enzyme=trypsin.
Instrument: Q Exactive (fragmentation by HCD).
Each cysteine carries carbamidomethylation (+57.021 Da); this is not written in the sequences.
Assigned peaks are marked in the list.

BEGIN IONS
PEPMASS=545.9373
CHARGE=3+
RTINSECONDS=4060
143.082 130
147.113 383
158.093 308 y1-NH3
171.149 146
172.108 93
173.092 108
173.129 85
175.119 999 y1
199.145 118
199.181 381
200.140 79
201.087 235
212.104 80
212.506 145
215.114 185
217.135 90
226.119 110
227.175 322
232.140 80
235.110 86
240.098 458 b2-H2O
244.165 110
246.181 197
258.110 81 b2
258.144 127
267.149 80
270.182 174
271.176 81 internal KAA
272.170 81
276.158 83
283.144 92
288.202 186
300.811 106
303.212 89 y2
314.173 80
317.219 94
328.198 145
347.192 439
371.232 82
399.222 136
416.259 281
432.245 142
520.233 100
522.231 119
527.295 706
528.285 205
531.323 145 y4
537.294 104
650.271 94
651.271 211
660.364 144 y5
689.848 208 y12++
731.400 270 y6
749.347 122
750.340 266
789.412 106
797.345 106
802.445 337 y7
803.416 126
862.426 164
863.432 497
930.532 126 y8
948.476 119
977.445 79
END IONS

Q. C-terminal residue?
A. It is arginine (R).

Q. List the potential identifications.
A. [+42.0106]-SQADFDKAAEEVKR
Confidence: 99%

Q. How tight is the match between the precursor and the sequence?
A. Using the theoretical m/z of 545.9373, one obtains an error of 0.0 ppm.

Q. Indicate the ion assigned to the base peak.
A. m/z 175.119 is y1: the last residue (R), charge 1+.